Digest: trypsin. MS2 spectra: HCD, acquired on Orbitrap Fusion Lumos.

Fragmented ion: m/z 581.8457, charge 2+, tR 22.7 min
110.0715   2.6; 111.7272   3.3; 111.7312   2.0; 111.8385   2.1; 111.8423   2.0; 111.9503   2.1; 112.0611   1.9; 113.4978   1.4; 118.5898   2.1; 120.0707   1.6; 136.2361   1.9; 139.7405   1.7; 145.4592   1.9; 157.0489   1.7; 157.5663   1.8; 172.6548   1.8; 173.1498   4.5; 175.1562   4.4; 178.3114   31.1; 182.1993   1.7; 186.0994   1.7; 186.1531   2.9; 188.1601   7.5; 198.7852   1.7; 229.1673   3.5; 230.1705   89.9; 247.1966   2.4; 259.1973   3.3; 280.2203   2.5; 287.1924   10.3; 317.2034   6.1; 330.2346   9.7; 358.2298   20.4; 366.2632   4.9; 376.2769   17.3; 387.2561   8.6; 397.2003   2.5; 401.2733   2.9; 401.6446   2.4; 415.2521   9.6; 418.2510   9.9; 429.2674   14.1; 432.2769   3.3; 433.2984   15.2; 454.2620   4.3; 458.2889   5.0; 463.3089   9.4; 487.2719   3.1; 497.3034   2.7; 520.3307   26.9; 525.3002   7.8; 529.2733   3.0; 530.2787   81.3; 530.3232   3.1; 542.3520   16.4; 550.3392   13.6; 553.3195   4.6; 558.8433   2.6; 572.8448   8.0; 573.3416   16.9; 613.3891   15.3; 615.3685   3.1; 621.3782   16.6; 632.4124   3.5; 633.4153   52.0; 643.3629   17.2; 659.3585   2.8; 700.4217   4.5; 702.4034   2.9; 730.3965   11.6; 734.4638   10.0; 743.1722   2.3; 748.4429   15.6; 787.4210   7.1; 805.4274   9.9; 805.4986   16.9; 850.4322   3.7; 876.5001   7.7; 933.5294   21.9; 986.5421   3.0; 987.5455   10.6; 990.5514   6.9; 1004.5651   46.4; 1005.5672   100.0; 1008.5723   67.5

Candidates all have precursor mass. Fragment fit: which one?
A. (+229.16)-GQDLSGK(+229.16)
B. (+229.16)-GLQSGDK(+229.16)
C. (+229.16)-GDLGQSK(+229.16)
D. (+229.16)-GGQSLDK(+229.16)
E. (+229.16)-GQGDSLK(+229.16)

A
A count of matched b and y ions gives 12 for A, 5 for B, 5 for C, 4 for D and 6 for E.

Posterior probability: 99%
Ions assigned: 230.17 is tag ion, 530.28 is b3, 633.42 is y4, 520.33 is y3, 376.28 is y1, 643.36 is b4, 748.44 is y5, 433.30 is y2, 730.40 is b5, 287.19 is b1, 415.25 is b2, 387.26 is a2, 572.84 is p-H2O++, 876.50 is y6, 787.42 is b6, 259.20 is a1, 615.37 is a4, 702.40 is a5
Looks chimeric with: (+229.16)-QALASSK(+229.16) [z=2] - 429.27 is b2, 463.31 is y2, 542.35 is b3, 550.34 is y3, 613.39 is b4, 621.38 is y4, 700.42 is b5, 734.46 is y5, 805.50 is y6